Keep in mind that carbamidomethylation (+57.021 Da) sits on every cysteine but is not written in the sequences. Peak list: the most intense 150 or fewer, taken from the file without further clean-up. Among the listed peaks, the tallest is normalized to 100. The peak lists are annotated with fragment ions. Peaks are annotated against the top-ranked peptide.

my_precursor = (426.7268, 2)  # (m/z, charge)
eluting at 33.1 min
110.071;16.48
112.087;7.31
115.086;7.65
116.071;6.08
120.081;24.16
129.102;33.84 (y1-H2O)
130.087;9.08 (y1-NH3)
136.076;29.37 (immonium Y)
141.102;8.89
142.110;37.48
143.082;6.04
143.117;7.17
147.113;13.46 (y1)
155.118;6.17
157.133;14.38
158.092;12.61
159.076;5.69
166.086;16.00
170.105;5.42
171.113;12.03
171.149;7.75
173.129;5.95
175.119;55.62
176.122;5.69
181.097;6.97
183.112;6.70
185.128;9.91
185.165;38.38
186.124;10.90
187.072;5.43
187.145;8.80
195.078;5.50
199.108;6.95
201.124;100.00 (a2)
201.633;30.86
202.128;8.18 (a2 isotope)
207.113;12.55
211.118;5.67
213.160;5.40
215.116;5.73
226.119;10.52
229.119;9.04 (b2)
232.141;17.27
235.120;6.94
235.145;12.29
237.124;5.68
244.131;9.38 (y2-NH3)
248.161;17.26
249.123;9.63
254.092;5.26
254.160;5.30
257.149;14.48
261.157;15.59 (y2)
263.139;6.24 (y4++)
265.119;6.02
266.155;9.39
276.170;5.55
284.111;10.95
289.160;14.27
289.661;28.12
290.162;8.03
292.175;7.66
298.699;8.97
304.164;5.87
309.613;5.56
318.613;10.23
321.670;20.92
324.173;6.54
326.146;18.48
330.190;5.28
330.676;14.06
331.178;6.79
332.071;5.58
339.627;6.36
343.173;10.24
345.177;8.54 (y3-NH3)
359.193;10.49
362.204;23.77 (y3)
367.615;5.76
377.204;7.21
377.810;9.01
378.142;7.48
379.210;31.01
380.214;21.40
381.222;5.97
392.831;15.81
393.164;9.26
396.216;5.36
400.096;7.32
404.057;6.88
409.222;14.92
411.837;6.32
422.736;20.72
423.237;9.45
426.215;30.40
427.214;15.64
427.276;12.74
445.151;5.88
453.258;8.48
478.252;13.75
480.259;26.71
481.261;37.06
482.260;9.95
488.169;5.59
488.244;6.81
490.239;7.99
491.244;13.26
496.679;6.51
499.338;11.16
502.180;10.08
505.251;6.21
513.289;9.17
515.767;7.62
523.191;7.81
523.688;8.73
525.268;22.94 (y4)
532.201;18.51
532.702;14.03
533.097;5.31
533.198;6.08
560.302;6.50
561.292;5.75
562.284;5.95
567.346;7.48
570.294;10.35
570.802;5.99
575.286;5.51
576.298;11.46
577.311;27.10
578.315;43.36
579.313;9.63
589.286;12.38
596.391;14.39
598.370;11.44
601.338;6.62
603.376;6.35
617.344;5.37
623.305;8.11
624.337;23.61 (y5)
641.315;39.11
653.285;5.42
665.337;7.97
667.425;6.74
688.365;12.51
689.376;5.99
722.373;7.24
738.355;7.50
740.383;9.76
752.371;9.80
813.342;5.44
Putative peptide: DIVYTNK
Estimated confidence: firm
Chemical formula: C38H61N9O13 | Precursor error: +0.2 ppm | Backbone bonds with an ion: 5 of 6 | Protein: (3R)-3-[(carboxymethyl)amino]fatty acid oxygenase/decarboxylase (Rv0097, P9WG83) | Position in protein: 32-38 | Taxon: Mycobacterium tuberculosis | Order not fixed by the main ion series: D1-I2

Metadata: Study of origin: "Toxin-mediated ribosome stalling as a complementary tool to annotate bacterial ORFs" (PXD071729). The specimen is from Mycobacterium tuberculosis H37Rv. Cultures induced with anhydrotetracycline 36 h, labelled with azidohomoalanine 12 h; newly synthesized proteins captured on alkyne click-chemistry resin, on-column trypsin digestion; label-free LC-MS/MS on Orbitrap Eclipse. Proteolytic enzyme: trypsin. Spectrometer: Orbitrap Eclipse.